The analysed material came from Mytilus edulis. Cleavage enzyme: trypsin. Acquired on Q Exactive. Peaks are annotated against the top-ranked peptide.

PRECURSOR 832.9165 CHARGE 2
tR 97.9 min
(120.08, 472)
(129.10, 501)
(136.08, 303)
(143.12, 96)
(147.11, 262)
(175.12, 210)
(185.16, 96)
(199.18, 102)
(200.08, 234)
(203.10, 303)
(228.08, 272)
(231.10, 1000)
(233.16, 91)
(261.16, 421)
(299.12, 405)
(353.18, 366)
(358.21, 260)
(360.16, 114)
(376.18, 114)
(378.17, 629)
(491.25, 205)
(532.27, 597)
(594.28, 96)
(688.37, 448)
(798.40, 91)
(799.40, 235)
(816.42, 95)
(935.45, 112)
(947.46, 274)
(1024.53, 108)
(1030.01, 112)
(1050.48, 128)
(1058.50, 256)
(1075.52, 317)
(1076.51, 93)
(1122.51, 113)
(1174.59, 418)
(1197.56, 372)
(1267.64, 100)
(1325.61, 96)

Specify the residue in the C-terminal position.
K, that is, lysine.

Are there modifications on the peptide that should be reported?
No, none to report.

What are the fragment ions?
imm(F) = 120.08, y1-H2O = 129.10, y1 = 147.11, a2 = 203.10, b2 = 231.10, y2 = 261.16, b3-H2O = 360.16, y3 = 376.18, b3 = 378.17, b4 = 491.25, y5 = 532.27, y7 = 688.37, y8-H2O = 798.40, y8-NH3 = 799.40, y8 = 816.42, y9 = 947.46, y10-NH3 = 1058.50, y10 = 1075.52, y11 = 1174.59

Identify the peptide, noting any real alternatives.
TEFLVQMQGVGVDNK
Match confidence: 0.99

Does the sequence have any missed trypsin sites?
No.